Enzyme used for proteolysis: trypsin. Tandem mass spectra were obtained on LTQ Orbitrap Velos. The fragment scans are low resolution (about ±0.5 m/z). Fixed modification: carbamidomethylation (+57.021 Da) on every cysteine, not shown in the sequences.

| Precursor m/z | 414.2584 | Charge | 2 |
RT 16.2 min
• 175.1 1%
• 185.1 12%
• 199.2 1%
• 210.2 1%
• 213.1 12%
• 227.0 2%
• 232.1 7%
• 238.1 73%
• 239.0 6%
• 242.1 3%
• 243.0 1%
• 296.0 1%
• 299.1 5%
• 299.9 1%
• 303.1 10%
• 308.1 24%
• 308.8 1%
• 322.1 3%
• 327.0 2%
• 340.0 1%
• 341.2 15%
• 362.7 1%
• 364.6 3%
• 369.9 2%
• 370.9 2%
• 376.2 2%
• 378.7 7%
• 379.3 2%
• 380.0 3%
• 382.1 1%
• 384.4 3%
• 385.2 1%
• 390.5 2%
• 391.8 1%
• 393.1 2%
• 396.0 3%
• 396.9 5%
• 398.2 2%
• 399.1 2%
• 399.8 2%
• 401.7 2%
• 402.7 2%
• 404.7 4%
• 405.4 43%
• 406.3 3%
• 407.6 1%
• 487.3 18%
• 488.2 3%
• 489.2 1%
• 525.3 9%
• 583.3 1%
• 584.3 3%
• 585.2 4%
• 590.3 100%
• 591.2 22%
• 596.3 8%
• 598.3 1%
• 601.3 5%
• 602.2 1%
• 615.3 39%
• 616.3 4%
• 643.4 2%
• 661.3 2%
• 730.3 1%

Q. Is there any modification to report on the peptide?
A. No, there is none to report.

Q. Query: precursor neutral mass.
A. 826.502 Da, i.e. (m/z − 1.00728) × 2.

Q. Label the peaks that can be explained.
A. 232.1 y2, 303.1 y3, 487.3 y5, 615.3 y6, 308.1 y6(2+), 213.1 b2, 341.2 b3, 525.3 b5, 596.3 b6, 399.1 y4-NH3, 185.1 a2, 405.4 parent-H2O(2+), 488.2 y5 13C, 616.3 y6 13C

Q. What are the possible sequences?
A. VIQAIAGR - 98%

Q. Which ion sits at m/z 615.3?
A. The signal at m/z 615.3 corresponds to y6, namely the last 6 residues (QAIAGR), charge 1+.

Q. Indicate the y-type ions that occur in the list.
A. y2, y3, y5 and y6.

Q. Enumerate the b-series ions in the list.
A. b2, b3, b5 and b6.